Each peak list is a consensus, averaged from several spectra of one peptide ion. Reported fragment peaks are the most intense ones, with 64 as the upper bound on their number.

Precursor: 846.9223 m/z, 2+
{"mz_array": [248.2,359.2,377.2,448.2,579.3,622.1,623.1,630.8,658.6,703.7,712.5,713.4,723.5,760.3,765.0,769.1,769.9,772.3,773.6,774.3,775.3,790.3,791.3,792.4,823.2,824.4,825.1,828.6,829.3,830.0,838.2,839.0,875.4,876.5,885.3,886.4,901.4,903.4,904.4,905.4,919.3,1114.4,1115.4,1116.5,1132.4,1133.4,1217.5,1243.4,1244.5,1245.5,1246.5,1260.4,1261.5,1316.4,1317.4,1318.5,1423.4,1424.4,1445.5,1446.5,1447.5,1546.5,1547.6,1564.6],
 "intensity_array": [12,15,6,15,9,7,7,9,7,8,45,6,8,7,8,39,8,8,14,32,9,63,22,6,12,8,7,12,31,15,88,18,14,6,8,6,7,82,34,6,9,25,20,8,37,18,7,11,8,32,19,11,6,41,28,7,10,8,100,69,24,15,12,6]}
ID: GVIYQGREPNMAETK (confidence 0.99)
PTMs: none | Formula: C72H117N21O24S | Source protein: NADP-dependent malic enzyme (maeB, P76558) | Protein positions: 223-237 | Species: Escherichia coli
Fragment ions: 248.2 = y2 | 377.2 = y3 | 448.2 = y4 | 579.3 = y5 | 630.8 = y11 2+ | 712.5 = y12 2+ | 769.1 = y13 2+ | 772.3 = y7-H2O | 774.3 = b7 | 775.3 = b7 isotope | 790.3 = y7 | 791.3 = y7 isotope | 838.2 = precursor-H2O 2+ | 875.4 = a8 | 885.3 = b8-H2O | 901.4 = y8-H2O | 903.4 = b8 | 904.4 = b8 isotope | 919.3 = y8 | 1114.4 = b10 | 1132.4 = y10 | 1133.4 = y10 isotope | 1217.5 = a11 | 1243.4 = y11-NH3 | 1244.5 = y11-NH3 isotope | 1245.5 = b11 | 1246.5 = b11 isotope | 1260.4 = y11 | 1261.5 = y11 isotope | 1316.4 = b12 | 1317.4 = b12 isotope | 1423.4 = y12 | 1424.4 = y12 isotope | 1445.5 = b13 | 1446.5 = b13 isotope | 1546.5 = b14 | 1547.6 = b14 isotope

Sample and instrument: Biological source: Escherichia coli. The technique used to fragment the peptides was CID. Fragment tolerance: 0.5 m/z.